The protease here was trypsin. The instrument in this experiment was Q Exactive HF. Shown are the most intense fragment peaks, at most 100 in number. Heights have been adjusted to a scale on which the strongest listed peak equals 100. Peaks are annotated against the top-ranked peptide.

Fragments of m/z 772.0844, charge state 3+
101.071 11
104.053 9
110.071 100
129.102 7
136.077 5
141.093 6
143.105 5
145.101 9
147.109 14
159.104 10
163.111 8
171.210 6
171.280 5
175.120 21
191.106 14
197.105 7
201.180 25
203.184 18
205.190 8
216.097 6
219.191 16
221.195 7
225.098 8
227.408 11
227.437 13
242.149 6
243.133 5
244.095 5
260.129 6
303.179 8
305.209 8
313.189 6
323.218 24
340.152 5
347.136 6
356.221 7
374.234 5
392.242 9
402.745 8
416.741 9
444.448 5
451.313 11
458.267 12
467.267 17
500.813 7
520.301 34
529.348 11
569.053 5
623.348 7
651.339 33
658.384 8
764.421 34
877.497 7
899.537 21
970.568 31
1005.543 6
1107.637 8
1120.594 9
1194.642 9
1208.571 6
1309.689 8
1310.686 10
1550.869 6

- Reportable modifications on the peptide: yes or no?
  Yep: an iTRAQ 8-plex tag on the N-terminus.

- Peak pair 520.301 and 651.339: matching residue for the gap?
  The gap is 131.038, which matches methionine (M), residue mass 131.040.

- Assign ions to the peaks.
  immonium Q 101.071, immonium M 104.053, immonium H 110.071, y1 175.120, int(SH) 225.098, int(IQ) 242.149, int(LE) 243.133, y2 303.179, b1 392.242, b2 520.301, y4 529.348, a3 623.348, b3 651.339, y5 658.384, b4 764.421, b5 877.497, y7 899.537, y8 970.568, y9 1107.637, b7 1120.594, y10 1194.642, y11 1309.689, y11 isotope 1310.686

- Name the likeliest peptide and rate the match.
  [+304.2054]-SQMIIQDSHAQLELLQR
How sure: very high, 99%